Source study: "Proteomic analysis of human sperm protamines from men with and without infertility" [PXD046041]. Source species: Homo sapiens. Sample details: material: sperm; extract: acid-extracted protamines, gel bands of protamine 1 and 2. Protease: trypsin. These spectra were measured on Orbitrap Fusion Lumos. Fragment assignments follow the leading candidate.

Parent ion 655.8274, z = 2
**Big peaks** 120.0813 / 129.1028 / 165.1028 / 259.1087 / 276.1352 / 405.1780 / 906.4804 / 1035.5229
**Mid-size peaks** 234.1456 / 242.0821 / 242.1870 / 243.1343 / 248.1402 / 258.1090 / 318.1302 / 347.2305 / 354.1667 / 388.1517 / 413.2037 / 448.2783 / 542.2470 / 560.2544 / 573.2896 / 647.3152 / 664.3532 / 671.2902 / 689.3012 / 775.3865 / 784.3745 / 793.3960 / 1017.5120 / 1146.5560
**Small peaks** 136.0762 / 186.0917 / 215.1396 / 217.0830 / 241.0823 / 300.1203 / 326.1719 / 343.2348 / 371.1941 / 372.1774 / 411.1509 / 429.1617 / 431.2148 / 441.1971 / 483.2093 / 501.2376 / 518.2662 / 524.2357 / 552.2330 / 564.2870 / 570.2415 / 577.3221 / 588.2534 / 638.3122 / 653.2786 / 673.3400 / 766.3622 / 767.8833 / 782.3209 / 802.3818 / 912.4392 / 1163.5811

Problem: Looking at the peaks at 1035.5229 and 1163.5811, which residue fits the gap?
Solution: Peak-to-peak difference 128.0582; matches glutamine (Q), residue mass 128.0586.

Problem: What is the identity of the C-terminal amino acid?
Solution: It is serine (S).

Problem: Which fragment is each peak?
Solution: 234.15 (y2) | 347.23 (y3) | 448.28 (y4) | 577.32 (y5) | 664.35 (y6) | 793.40 (y7) | 906.48 (y8) | 1035.52 (y9) | 1163.58 (y10) | 276.14 (b2) | 405.18 (b3) | 518.27 (b4) | 775.39 (y7-H2O) | 1017.51 (y9-H2O) | 1146.56 (y10-NH3) | 573.29 (y10-H2O(2+)) | 259.11 (b2-NH3) | 388.15 (b3-NH3) | 501.24 (b4-NH3) | 248.14 (a2) | 215.14 (int(TL)) | 217.08 (int(ES)) | 242.19 (int(LK)) | 243.13 (int(EL)) | 258.11 (int(QE)) | 300.12 (int(SET-H2O)) | 318.13 (int(SET)) | 343.23 (int(TLK)) | 354.17 (int(ELE-H2O)) | 371.19 (int(QEL)) | 372.18 (int(ELE)) | 431.21 (int(SETL)) | 120.08 (imm(F))

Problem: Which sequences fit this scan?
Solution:
#1 FQELESETLKS, probability 0.99

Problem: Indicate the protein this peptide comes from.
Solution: Prostatic acid phosphatase (ACP3, P15309), residues 164 to 174.